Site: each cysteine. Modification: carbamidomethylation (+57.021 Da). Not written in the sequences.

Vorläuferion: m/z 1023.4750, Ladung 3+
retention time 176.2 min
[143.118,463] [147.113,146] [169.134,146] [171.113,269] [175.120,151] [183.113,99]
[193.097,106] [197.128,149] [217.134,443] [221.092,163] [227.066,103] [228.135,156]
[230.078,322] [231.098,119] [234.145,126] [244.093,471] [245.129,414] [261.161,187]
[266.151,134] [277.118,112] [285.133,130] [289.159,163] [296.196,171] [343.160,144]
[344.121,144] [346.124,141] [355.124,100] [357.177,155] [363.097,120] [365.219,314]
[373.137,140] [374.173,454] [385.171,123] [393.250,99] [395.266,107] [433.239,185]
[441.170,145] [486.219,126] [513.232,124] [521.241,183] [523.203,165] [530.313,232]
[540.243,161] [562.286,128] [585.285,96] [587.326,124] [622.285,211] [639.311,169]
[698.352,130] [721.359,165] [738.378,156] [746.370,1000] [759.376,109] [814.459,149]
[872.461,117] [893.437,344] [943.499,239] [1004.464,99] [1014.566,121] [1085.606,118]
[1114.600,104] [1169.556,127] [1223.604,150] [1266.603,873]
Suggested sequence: DNNPVVVLENELM[Oxidation]YGVPFEFPSEAQSK
Match probability: 0.99
Not ruled out: -
Chemical formula: C137H206N32O46S | Calculated mass: 3067.4485 Da | Error: -14.8 ppm | Bonds covered: 15 of 26 | Organism: Felis catus | Neutral mass: 3067.403 Da | Residues whose order the peaks leave open: D1-N2, L8-E11, L12-V16, F18-E19, P21-S22, A24-Q25
Assigned peaks: y1 at 147.113; y2 at 234.145; y4 at 433.239; y5 at 562.286; y7 at 746.370; y8 at 893.437; y10 at 1169.556; y11 at 1266.603; b2 at 230.078; b3 at 344.121; b4 at 441.170; b5 at 540.243; b6 at 639.311; b7 at 738.378; b11 at 1223.604; y9-H2O at 1004.464; b6-NH3 at 622.285; b7-NH3 at 721.359; int PVV at 296.196; int ENE-H2O at 355.124; int LEN at 357.177; int ENE at 373.137; int PFE at 374.173; int PSEA at 385.171; int PVVV at 395.266; int LENE at 486.219; int PSEAQ at 513.232; int PFEF at 521.241

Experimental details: The sample was obtained from Felis catus. The sample: material: brain tissue; health: healthy. Peptides were generated by digestion with trypsin. The measurements used Q Exactive HF as the mass spectrometer and HCD for fragmentation.